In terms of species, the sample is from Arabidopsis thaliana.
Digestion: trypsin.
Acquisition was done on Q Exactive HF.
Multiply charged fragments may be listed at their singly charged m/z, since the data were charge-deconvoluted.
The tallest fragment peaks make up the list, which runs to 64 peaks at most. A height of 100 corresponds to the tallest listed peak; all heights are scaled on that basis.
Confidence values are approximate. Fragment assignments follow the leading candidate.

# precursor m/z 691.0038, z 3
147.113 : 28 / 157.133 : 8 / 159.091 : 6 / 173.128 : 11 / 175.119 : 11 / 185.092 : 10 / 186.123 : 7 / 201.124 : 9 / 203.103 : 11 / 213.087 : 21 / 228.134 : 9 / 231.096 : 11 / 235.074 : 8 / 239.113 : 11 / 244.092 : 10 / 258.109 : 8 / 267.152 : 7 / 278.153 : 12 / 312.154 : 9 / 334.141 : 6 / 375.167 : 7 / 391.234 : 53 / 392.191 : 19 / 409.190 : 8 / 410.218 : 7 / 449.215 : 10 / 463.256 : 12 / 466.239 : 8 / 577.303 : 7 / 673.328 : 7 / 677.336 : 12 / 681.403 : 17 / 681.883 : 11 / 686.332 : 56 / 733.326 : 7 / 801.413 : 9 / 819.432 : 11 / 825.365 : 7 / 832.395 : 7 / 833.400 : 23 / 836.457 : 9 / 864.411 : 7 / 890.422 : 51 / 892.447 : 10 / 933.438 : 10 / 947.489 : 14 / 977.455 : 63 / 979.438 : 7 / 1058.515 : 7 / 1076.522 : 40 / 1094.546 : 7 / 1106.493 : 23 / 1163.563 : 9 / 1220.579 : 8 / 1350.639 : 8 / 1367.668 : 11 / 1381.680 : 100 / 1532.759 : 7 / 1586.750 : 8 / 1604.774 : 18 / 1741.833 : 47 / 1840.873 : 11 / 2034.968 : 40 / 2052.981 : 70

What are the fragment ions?
147.113 [y1 +K], 278.153 [y2 +M], 392.191 [y3 +N], 686.332 [y5 +FF], 833.400 [y6 +F], 890.422 [y7 +G], 977.455 [y8 +S], 1106.493 [y9 +E], 1604.774 [y13], 1741.833 [y14 +H], 231.096 [b2 +ET], 1094.546 [b9], 375.167 [y3-17], 1586.750 [y13-18], 213.087 [b2-18], 312.154 [b3-18], 449.215 [b4-18], 577.303 [b5-18], 819.432 [b7-18], 410.218 [b7-18(2+)], 947.489 [b8-18], 1163.563 [b10-18], 1220.579 [b11-18], 1367.668 [b12-18], 203.103 [a2], 173.128 [TV-28 internal], 201.124 [TV internal], 258.109 [EQ internal]

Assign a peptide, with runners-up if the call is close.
{"ETVHKLEQESGFFFNMK": "99%"}

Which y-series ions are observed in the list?
y1, y2, y3, y5, y6, y7, y8, y9, y13 and y14.

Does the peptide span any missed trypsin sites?
1; cleavage was missed after K5.

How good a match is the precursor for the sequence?
The error is +0.7 ppm, given a calculated m/z of 691.0033.